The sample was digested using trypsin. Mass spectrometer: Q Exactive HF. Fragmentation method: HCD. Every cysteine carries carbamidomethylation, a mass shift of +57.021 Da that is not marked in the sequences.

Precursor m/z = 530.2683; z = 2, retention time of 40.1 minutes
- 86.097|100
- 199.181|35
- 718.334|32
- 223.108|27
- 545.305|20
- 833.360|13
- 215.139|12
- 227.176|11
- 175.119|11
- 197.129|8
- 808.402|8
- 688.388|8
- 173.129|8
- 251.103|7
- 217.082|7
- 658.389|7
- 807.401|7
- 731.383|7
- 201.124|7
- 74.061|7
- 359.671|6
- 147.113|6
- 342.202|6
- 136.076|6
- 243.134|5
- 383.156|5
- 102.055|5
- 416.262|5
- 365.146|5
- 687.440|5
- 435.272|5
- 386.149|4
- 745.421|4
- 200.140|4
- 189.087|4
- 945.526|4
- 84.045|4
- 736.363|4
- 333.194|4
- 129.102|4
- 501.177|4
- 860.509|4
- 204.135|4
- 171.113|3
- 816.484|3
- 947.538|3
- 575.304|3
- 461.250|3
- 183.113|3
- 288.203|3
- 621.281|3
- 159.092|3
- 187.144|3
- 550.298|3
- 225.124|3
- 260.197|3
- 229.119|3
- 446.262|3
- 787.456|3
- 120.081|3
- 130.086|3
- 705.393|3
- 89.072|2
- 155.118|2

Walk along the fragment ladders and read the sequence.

The precursor's neutral mass is 1058.522 Da, given m/z 530.2683 and charge 2+.

y series from the C-terminal end, starting value H2O + H+ (19.018):
y1 147.113: +128.095 = K
y2 333.194: +186.081 = W
y(n) 461.250: +128.056 = possibly Q, or A + G
y(n) 621.281: +160.031 = C(+57.02)
y(n) 718.334: +97.053 = P
y(n) 833.360: +115.026 = D
Subtracting the last y ion from MH+: 226.17 = a gap consistent with L/I + L/I

Reading from the N-terminal end, the b series starts at a proton (1.007):
b2 227.176: +226.169 = a gap consistent with L/I + L/I
b3 342.202: +115.026 = D

Sequence with mass gaps: <gap 226.169>DPC<gap 128.056>WK.

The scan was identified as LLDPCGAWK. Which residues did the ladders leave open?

226.169 Da is LL, whose residues add up to 226.168.
128.056 Da is GA, whose residues add up to 128.059.
Total: 1058.522 Da calculated, 1058.522 Da from the precursor.

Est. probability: 99%
Peak annotations: L/I immonium at 86.10; y1-H2O at 129.10; y1-NH3 at 130.09; y1 at 147.11; W immonium at 159.09; a2 at 199.18; int LD-CO at 201.12; b2 at 227.18; int LD at 229.12; y2 at 333.19; b3 at 342.20; y6^2 at 359.67; int PCGA at 386.15; y4 at 461.25; y5 at 621.28; y6 at 718.33; y7 at 833.36
Another precursor seems to contribute: IGTVLELEGK (2+, m/z 529.81): b2 at 171.11; y2 at 204.14; y4 at 446.26; y5 at 575.30; y6 at 688.39; y7 at 787.46; y9 at 945.53